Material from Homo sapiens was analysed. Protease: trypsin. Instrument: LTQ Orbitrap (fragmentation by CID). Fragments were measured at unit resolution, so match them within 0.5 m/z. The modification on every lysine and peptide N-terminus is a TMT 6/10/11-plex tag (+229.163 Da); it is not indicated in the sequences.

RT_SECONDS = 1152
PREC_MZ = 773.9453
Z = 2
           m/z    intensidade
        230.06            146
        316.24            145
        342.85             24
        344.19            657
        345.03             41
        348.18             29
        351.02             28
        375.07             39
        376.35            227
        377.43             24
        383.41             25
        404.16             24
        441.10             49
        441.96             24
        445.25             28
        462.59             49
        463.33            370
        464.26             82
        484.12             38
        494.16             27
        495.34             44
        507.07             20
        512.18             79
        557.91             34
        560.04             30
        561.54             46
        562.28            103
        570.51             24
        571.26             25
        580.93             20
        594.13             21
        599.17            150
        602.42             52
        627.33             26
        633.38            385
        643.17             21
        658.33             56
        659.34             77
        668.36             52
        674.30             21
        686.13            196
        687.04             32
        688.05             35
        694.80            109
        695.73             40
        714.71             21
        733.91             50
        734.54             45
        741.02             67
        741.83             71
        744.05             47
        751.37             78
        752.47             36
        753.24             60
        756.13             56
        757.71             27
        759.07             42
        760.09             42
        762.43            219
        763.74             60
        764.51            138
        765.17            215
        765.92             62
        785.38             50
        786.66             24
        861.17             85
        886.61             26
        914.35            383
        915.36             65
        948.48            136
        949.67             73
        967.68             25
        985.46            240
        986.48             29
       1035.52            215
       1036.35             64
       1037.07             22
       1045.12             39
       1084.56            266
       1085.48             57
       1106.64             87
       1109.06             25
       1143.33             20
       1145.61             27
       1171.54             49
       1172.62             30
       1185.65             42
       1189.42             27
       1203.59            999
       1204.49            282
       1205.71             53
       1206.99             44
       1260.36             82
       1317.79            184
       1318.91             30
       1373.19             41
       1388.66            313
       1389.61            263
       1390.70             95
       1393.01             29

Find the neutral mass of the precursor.
First m/z − 1.00728, then × 2: 1545.876 Da.

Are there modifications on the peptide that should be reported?
No, there is none to report.

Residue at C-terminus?
That is lysine (K).

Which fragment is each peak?
376.35: y1 +K | 463.33: y2 +S | 562.28: y3 +V | 633.38: y4 +A | 762.43: y5 +E | 948.48: y7 +SV | 1035.52: y8 +S | 1106.64: y9 +A | 1203.59: y10 +P | 344.19: b1 +N | 512.18: b3 +PA | 599.17: b4 +S | 785.38: b6 +SV | 914.35: b7 +E | 985.46: b8 +A | 1084.56: b9 +V | 1171.54: b10 +S | 445.25: y2-H2O | 1185.65: y10-H2O | 494.16: b3-H2O | 495.34: b3-NH3 | 668.36: b5-H2O | 316.24: a1 | 571.26: a4 | 658.33: a5 | 765.17: precursor-H2O 2+ | 377.43: y1 M+1 | 464.26: y2 M+1 | 915.36: b7 M+1 | 949.67: y7 M+1 | 986.48: b8 M+1 | 1036.35: y8 M+1 | 1085.48: b9 M+1 | 1172.62: b10 M+1 | 1204.49: y10 M+1

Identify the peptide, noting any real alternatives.
NPASSVEAVSK
ID confidence: secure

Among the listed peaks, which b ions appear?
b1, b3, b4, b6, b7, b8, b9 and b10.